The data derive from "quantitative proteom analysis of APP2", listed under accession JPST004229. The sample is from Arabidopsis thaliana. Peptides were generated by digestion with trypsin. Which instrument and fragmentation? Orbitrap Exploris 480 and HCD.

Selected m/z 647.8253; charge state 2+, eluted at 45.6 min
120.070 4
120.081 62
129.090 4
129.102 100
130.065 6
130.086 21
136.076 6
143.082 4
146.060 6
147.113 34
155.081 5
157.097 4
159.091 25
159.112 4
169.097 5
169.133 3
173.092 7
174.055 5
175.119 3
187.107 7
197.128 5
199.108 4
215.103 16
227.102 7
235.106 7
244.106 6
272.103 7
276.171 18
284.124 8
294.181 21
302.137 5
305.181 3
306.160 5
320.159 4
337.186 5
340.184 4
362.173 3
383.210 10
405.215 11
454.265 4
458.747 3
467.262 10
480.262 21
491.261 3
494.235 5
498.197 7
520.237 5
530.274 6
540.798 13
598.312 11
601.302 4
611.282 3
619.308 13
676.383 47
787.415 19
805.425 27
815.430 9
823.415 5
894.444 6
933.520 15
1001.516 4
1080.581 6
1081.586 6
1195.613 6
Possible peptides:
- DSVVAGFQWASK (prob. 0.95)
Mods: none
Chemical formula: C59H87N15O18
Matched intensity: 38%
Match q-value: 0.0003
Residues whose order the peaks leave open: D1-V3, G6-Q8, A10-S11
Assigned peaks:
* 129.102 = y1-H2O
* 120.081 = immonium F
* 147.113 = y1
* 159.091 = immonium W
* 130.086 = y1-NH3
* 284.124 = b3-H2O
* 894.444 = y8
* 302.137 = b3
* 823.415 = y7
* 601.302 = y5-H2O
* 305.181 = y3
* 491.261 = y4